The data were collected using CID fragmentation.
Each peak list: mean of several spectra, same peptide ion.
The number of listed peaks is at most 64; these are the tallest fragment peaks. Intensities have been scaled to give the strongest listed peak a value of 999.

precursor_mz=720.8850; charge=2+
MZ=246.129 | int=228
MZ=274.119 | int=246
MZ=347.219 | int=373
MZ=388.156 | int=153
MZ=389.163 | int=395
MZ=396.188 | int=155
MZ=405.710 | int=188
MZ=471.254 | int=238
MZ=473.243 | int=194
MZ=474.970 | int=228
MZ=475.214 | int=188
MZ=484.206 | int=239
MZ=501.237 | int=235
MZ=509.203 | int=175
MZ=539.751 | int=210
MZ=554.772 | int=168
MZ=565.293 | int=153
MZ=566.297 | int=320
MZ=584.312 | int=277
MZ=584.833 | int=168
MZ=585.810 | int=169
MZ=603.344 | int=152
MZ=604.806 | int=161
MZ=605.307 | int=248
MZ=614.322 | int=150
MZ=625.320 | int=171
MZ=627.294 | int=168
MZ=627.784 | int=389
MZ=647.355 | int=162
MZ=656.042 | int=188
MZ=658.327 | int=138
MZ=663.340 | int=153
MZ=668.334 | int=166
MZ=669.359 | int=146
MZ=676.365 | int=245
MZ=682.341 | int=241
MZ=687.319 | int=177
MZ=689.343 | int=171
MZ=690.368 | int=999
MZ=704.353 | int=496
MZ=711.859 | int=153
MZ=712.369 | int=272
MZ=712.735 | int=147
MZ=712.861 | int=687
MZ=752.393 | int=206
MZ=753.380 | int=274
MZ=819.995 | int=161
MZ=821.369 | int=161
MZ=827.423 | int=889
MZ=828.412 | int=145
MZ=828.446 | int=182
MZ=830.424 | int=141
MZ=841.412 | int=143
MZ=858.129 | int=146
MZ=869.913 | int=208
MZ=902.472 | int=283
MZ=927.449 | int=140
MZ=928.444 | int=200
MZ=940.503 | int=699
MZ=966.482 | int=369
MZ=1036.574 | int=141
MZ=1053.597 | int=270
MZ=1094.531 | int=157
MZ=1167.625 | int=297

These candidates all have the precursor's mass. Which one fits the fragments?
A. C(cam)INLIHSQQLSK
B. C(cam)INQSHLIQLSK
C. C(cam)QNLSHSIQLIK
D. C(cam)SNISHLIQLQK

Best fit: A

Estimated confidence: almost certain, 99%
Peak labels:
y6: 690.368
y7: 827.423
y8: 940.503
y3: 347.219
b8: 966.482
y10: 1167.625
y10++: 584.312
p-NH3++: 712.369
y9: 1053.597
b2: 274.119
b4-NH3: 484.206
b4: 501.237
a2: 246.129
a4: 473.243
y7-NH3++: 405.710
b8-NH3++: 475.214
b7-NH3: 821.369
b9: 1094.531
b3: 388.156
p-H2O++: 711.859
y5: 603.344
b5: 614.322
y7 isotope: 828.412
y9-NH3: 1036.574